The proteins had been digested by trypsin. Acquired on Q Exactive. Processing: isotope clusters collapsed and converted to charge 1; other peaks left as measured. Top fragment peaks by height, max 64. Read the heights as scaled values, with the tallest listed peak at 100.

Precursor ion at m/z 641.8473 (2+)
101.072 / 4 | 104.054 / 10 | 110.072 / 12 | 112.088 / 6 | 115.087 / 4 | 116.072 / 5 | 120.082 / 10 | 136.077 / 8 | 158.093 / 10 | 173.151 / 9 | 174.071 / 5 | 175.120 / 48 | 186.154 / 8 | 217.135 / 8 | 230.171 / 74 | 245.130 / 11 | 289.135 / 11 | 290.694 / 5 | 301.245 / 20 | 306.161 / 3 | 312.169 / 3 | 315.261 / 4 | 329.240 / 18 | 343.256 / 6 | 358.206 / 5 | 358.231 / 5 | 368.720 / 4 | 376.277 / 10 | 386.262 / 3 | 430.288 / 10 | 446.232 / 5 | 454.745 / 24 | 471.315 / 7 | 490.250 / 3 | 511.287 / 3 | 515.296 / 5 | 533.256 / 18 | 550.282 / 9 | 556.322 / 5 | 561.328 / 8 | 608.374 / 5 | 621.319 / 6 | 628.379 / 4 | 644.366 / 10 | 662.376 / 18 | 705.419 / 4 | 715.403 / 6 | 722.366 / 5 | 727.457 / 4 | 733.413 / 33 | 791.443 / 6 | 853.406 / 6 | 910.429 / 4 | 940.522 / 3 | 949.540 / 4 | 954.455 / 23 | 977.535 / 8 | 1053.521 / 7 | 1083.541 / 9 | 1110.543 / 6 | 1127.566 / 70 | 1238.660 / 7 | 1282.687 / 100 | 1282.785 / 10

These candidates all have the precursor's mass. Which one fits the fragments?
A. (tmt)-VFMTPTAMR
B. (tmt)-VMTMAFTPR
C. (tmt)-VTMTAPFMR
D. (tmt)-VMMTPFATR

Choice C, (tmt)-VTMTAPFMR.

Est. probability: 99%
Assignments: 1282.69 [parent], 230.17 [tag ion], 175.12 [y1], 733.41 [b5], 954.46 [y8], 301.25 [a1], 533.26 [y4-NH3], 329.24 [b1], 662.38 [b4], 289.14 [y2-NH3], 430.29 [b2], 120.08 [imm(F)], 644.37 [b4-H2O], 158.09 [y1-NH3], 104.05 [imm(M)], 550.28 [y4], 561.33 [b3], 977.54 [b7], 853.41 [y7], 112.09 [imm(R-NH3)], 715.40 [b5-H2O], 621.32 [y5], 722.37 [y6], 949.54 [a7], 705.42 [a5], 306.16 [y2]